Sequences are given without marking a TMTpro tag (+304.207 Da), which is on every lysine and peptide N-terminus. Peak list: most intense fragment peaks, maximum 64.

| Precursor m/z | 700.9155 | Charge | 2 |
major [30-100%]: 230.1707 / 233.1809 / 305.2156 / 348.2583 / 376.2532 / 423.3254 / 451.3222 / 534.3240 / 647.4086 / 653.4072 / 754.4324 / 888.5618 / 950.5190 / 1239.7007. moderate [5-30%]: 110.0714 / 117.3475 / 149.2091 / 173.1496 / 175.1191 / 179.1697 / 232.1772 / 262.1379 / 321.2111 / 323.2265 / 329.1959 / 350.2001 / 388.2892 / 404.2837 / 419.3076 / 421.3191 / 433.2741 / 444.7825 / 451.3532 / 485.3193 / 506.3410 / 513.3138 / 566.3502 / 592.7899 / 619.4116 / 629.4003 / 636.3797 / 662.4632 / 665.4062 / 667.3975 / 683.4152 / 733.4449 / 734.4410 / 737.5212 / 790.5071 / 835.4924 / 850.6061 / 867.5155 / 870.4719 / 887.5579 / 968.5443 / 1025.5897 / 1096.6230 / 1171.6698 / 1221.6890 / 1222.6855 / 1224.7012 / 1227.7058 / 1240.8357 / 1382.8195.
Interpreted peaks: 451.3222 y1 +K; 566.3502 y2 +D; 667.3975 y3 +T; 754.4324 y4 +S; 867.5155 y5 +L; 1025.5897 y7 +GT; 376.2532 b1 +A; 433.2741 b2 +G; 534.3240 b3 +T; 647.4086 b4 +L; 734.4410 b5 +S; 835.4924 b6 +T; 950.5190 b7 +D; 629.4003 b4-H2O; 348.2583 a1; 619.4116 a4; 305.2156 intact tag
Best candidate: AGTLSTDK, 99%
PTMs: only the fixed ones | Chemical formula: C48[13C]14H107N11[15N]4O20 | Monoisotopic mass: 1399.8168 Da | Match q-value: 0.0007 | From protein: Cysteine and glycine-rich protein 1 (Csrp1, P97315) | Residues: 77-84 | Organism: Mus musculus

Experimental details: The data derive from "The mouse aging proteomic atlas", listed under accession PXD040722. Origin (species): Mus musculus. Conditions of this sample: strain: C57BL/6J; genotype: wild type; mixed in run: ages 6, 15, 24 and 30 months. Proteins were proteolysed with trypsin. Source instrument: Orbitrap Fusion Lumos.